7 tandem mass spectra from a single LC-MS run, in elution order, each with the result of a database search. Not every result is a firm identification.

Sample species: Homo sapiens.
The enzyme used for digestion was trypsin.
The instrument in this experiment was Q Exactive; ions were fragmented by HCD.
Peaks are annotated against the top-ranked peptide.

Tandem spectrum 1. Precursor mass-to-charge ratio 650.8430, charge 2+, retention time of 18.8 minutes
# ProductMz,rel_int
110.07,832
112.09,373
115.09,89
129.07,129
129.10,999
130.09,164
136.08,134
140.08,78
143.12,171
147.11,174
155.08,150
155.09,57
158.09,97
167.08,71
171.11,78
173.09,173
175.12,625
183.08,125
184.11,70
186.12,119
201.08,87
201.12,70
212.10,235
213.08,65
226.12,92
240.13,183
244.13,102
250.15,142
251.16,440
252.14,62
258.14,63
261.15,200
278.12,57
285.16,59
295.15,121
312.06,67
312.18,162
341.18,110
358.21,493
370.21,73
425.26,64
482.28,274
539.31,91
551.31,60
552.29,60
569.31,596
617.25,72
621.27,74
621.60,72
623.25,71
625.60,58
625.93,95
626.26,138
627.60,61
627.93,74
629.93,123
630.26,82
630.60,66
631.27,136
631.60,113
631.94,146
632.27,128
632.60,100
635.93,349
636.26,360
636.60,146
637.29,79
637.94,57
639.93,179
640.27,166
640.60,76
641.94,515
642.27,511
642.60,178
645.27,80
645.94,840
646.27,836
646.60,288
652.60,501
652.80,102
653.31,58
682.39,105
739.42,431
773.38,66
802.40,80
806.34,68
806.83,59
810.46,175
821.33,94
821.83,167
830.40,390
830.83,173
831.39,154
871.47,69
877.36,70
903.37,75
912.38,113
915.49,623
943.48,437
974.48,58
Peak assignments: 147.11 y1, 261.15 y2, 358.21 y3, 773.38 b7, 830.40 b8, 943.48 b9, 129.10 y1-H2O, 130.09 y1-NH3, 244.13 y2-NH3, 341.18 y3-NH3, 802.40 a8, 915.49 a9, 112.09 R-NH3 immonium
Possible identities: {"TDRETVAGIPNK": "fairly high, 85%"}

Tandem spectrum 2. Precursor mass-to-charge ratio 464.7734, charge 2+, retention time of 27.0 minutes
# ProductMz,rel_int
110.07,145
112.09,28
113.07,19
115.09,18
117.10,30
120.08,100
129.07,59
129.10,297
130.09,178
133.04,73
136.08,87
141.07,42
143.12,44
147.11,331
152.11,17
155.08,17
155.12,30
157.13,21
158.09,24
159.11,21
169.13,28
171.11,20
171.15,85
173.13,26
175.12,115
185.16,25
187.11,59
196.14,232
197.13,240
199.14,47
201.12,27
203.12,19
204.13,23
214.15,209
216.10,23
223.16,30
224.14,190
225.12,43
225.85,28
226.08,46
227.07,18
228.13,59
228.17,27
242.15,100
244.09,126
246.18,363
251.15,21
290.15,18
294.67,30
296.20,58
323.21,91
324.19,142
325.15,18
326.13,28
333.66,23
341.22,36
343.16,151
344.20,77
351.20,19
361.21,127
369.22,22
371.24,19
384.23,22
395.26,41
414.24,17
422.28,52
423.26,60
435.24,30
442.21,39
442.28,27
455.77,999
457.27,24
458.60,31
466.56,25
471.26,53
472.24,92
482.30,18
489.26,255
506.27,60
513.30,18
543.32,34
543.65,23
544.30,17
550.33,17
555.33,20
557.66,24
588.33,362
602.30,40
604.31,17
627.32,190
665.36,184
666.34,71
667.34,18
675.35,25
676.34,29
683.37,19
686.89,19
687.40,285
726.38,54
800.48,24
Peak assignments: 147.11 y1, 246.18 y2, 361.21 y3, 489.26 y4, 588.33 y5, 294.67 y5++, 687.40 y6, 344.20 y6++, 800.48 y7, 242.15 b2, 341.22 b3, 683.37 b6, 129.10 y1-H2O, 130.09 y1-NH3, 228.17 y2-H2O, 471.26 y4-H2O, 472.24 y4-NH3, 224.14 b2-H2O, 225.12 b2-NH3, 323.21 b3-H2O, 324.19 b3-NH3, 422.28 b4-H2O, 423.26 b4-NH3, 550.33 b5-H2O, 665.36 b6-H2O, 666.34 b6-NH3, 214.15 a2, 455.77 parent-H2O++, 171.15 VV-CO internal, 199.14 VV internal, 216.10 QD-CO internal, 228.13 VQ internal, 244.09 QD internal, 343.16 VQD internal
Possible identities: {"QLVVQDVK": "high, 99%"}

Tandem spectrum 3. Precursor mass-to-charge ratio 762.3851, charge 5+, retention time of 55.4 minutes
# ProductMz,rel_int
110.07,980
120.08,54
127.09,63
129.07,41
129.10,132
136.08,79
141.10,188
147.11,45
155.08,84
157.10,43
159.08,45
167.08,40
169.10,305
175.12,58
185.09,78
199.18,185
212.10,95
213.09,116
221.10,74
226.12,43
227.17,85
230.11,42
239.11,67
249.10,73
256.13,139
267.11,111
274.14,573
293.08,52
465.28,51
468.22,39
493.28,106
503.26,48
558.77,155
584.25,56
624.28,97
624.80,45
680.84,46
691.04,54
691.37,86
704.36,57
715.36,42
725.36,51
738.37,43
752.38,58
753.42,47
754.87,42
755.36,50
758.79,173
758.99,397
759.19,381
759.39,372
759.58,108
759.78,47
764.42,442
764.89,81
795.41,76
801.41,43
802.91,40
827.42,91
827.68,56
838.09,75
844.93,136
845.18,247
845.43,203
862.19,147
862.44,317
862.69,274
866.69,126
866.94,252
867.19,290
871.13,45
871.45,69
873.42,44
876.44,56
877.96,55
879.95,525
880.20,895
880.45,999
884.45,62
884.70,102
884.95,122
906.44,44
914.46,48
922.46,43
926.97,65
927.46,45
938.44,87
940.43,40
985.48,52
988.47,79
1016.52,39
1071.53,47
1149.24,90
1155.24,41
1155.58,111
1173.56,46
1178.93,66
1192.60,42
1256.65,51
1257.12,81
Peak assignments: 274.14 y3, 227.17 b2, 493.28 b4, 988.47 b9, 558.77 b10++, 624.28 b11++, 680.84 b12++, 845.43 b15++, 1071.53 b19++, 752.38 b20+++, 1192.60 b21++, 795.41 b21+++, 1256.65 b22++, 838.09 b22+++, 871.13 b23+++, 1155.24 b31+++, 1178.93 b32+++, 159.08 y2-H2O, 256.13 y3-H2O, 704.36 y14-NH3++, 914.46 b16-H2O++, 199.18 a2, 465.28 a4, 758.79 parent-H2O^5, 758.99 parent-NH3^5, 212.10 ASA-H2O internal, 230.11 ASA internal, 468.22 TQTH internal, 110.07 H immonium, 759.19 parent-NH3^5 M+1, 759.39 parent-NH3^5 M+2, 759.58 parent-NH3^5 M+3, 1155.58 b31+++ M+1
Possible identities: {"LIEHPSSSHQMLSEIRPQAIEQVQTQTHVASAPAS": "fairly high, 90%"}

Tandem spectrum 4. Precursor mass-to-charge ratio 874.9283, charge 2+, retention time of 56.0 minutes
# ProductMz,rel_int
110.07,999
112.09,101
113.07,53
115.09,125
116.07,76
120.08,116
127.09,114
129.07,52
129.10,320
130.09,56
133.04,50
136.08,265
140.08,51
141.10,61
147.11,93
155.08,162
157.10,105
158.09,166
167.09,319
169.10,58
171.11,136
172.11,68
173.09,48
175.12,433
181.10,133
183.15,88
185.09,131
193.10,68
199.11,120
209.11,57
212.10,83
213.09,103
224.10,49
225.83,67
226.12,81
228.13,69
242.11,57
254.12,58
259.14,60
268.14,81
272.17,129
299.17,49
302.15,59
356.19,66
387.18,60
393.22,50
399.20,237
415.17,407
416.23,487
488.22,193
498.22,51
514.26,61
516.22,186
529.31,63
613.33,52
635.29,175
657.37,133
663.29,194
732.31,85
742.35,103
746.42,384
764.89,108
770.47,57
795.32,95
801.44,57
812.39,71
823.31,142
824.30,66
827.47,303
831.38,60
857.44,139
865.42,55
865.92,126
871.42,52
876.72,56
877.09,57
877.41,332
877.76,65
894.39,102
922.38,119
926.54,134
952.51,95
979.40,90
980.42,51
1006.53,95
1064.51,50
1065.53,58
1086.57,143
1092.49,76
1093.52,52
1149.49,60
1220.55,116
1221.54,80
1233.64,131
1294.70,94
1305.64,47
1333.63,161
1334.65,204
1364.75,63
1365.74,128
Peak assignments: 175.12 y1, 416.23 y4, 529.31 y5, 657.37 y7, 770.47 y8, 827.47 y9, 926.54 y10, 1086.57 y11, 1233.64 y12, 764.89 y14++, 415.17 b3, 516.22 b4, 663.29 b5, 823.31 b6, 922.38 b7, 979.40 b8, 1092.49 b9, 1149.49 b10, 1220.55 b11, 1333.63 b12, 158.09 y1-NH3, 302.15 y3-NH3, 399.20 y4-NH3, 498.22 b4-H2O, 193.10 a2, 387.18 a3, 488.22 a4, 635.29 a5, 795.32 a6, 894.39 a7, 1305.64 a12, 865.92 parent-H2O++, 129.07 GA internal, 129.10 VG-CO internal, 157.10 VG internal, 171.11 GL internal, 185.09 PS internal, 224.10 PSG-H2O internal, 228.13 GLG internal, 242.11 PSG internal, 299.17 GLGA internal, 110.07 H immonium, 112.09 R-NH3 immonium, 120.08 F immonium, 133.04 C(cam) immonium, 136.08 Y immonium
Possible identities: {"GYH[Carbamidomethyl]TFC[Carbamidomethyl]VGLGAIPSGR": "medium, 70%", "[Carbamidomethyl]-GYHTFC[Carbamidomethyl]VGLGAIPSGR": "very low, 5%"}
Too few site-determining ions to place the modification firmly.

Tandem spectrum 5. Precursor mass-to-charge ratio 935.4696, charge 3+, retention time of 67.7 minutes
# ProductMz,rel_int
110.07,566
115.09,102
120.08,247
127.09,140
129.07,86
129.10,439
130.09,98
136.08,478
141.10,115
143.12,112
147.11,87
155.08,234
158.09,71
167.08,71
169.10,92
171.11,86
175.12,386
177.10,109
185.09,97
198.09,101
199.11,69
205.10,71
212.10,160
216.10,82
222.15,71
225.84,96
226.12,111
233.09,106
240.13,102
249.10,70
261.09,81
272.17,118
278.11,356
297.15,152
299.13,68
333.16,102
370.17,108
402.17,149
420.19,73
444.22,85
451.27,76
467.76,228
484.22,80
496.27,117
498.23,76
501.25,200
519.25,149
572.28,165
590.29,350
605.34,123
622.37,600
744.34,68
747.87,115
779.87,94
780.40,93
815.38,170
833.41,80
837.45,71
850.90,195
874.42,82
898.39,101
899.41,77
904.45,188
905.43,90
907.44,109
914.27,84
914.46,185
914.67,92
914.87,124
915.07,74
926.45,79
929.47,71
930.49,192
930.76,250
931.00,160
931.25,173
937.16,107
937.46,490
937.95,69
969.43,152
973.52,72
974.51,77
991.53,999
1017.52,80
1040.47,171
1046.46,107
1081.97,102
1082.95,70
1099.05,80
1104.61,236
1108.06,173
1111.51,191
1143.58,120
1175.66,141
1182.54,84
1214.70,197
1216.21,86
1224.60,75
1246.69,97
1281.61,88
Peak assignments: 175.12 y1, 622.37 y6, 837.45 y9, 467.76 y10++, 991.53 y11, 496.27 y11++, 1104.61 y12, 1175.66 y13, 1246.69 y14, 1108.06 y28++, 1143.58 y29++, 205.10 b2, 333.16 b3, 420.19 b4, 519.25 b5, 590.29 b6, 158.09 y1-NH3, 451.27 y4-NH3, 605.34 y6-NH3, 973.52 y11-H2O, 974.51 y11-NH3, 1099.05 y28-H2O++, 402.17 b4-H2O, 501.25 b5-H2O, 572.28 b6-H2O, 177.10 a2, 929.47 parent-H2O+++, 198.09 GAS-H2O internal, 212.10 GPG internal, 216.10 GAS internal, 299.13 PSGG internal, 370.17 PSGGA internal, 120.08 F immonium
Possible identities: {"GFQSVAPSGGAGASGGAGAAAALGPGGTPGPPVR": "fairly high, 90%"}

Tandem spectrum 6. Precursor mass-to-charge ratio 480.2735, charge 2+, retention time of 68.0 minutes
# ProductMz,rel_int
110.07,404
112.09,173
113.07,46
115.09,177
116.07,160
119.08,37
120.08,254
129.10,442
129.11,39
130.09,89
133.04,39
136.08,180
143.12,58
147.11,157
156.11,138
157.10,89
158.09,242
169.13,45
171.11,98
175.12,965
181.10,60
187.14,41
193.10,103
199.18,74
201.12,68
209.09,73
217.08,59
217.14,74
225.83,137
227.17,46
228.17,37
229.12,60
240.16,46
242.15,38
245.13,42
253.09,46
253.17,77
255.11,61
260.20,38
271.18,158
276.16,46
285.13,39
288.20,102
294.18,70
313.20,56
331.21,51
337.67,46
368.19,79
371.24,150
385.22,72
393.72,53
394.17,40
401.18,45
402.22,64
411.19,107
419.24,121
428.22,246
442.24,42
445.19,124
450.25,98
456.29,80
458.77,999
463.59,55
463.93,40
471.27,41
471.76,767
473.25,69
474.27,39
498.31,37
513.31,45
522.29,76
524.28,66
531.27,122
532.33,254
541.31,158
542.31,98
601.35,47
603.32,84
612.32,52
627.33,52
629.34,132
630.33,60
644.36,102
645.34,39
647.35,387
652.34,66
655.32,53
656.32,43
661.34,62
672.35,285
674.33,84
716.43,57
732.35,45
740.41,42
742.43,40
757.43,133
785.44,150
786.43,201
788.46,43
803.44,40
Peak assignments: 175.12 y1, 288.20 y2, 419.24 y3, 532.33 y4, 647.35 y5, 803.44 y6, 402.22 y6++, 157.10 b1, 313.20 b2, 428.22 b3, 541.31 b4, 672.35 b5, 785.44 b6, 158.09 y1-NH3, 271.18 y2-NH3, 629.34 y5-H2O, 630.33 y5-NH3, 786.43 y6-NH3, 393.72 y6-NH3++, 411.19 b3-NH3, 524.28 b4-NH3, 655.32 b5-NH3, 129.10 a1, 513.31 a4, 644.36 a5, 757.43 a6, 471.27 parent-H2O++, 471.76 parent-NH3++, 201.12 DL-CO internal, 217.14 LM-CO internal, 229.12 DL internal, 245.13 LM internal, 385.22 RDL internal, 112.09 R-NH3 immonium, 129.11 R immonium
Possible identities: {"[Carbamyl]-LRDLMLR": "fairly high, 90%"}

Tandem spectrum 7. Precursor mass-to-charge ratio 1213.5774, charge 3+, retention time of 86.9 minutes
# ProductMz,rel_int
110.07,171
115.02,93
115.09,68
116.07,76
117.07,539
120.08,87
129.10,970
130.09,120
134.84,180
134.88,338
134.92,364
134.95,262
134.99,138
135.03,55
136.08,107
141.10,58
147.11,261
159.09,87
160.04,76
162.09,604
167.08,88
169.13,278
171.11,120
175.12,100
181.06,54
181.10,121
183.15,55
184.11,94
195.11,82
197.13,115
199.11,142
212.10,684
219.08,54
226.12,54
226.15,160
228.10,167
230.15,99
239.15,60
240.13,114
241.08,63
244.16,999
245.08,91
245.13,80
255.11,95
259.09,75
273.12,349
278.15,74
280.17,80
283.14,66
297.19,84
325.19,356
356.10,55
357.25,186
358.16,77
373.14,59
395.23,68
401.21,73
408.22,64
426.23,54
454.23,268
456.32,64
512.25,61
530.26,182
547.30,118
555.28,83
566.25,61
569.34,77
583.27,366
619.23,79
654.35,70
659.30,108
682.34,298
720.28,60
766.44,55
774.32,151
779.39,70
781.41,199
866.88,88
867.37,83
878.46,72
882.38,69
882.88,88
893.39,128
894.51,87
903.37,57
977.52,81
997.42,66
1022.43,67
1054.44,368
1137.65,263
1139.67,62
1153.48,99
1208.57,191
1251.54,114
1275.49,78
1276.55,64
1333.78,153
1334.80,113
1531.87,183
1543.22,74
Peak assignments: 147.11 y1, 244.16 y2, 357.25 y3, 456.32 y4, 1137.65 y10, 1333.78 y12, 1531.87 y14, 766.44 y14++, 273.12 b2, 401.21 b3, 530.26 b4, 659.30 b5, 774.32 b6, 903.37 b7, 1275.49 b10, 866.88 b14++, 1054.44 b17++, 1153.48 b19++, 1251.54 b21++, 129.10 y1-H2O, 130.09 y1-NH3, 226.15 y2-H2O, 255.11 b2-H2O, 512.25 b4-H2O, 117.07 a1, 245.13 a2, 325.19 PNI internal, 358.16 EDL internal, 373.14 DEQ internal, 395.23 PTPV internal, 408.22 PVPN internal, 454.23 PNIE internal, 583.27 PNIEE internal, 682.34 PNIEEV internal
Possible identities: {"[Carbamidomethyl]-SQKEEDEQEDLTKDMEDPTPVPNIEEVVLPK": "medium, 70%"}